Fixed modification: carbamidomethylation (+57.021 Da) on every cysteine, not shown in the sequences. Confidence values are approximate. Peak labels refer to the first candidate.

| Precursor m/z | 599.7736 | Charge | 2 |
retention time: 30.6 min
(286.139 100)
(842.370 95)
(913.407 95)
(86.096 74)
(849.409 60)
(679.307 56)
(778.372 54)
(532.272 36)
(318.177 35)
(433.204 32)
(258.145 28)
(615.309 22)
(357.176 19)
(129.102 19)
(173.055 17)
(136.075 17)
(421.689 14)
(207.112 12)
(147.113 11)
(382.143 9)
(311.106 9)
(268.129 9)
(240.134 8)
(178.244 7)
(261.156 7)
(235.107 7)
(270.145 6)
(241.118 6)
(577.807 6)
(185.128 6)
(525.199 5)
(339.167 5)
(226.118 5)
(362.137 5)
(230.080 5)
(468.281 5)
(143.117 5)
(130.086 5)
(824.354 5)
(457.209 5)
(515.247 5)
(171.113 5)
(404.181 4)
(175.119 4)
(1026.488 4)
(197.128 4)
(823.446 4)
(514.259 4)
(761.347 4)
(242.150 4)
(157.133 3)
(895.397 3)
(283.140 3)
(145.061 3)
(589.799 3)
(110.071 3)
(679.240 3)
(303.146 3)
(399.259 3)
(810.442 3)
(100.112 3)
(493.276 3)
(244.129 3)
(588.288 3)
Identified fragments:
286.139 b3
842.370 y7
913.407 y8
86.096 imm. L/I
849.409 y8-CH4SO
679.307 y6
778.372 y7-CH4SO
532.272 y5
318.177 y3
433.204 y4
258.145 a3
615.309 y6-CH4SO
357.176 b4
129.102 y1-H2O
173.055 b2
136.075 imm. Y
421.689 y7++
207.112 internal-AY-CO
147.113 y1
382.143 internal-AYM[Oxidation]
311.106 internal-YM[Oxidation]
268.129 b3-H2O
261.156 y2
235.107 internal-AY
185.128 internal-LA
525.199 internal-YM[Oxidation]VD
339.167 b4-H2O
362.137 internal-M[Oxidation]VD
143.117 internal-GL-CO
130.086 y1-NH3
824.354 y7-H2O
457.209 y8++
515.247 y5-NH3
171.113 internal-GL
1026.488 y9
514.259 y5-H2O
242.150 internal-GLA
157.133 internal-LA-CO
895.397 y8-H2O
145.061 a2
244.129 y2-NH3
Top hit: DGLAYM[Oxidation]VDGNK, 99%
PTMs: oxidation on M6 | Calculated monoisotopic mass: 1197.5336 Da | Error: -0.8 ppm | Matched intensity: 90% | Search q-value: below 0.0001 | Measured neutral mass: 1197.533 Da

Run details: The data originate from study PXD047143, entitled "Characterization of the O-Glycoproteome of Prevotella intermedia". This sample is of Prevotella intermedia ATCC 25611 = DSM 20706 origin. Sample details: strain: ATCC 25611. Peptides were generated by digestion with trypsin. Mass spectrometer: Orbitrap Fusion Lumos.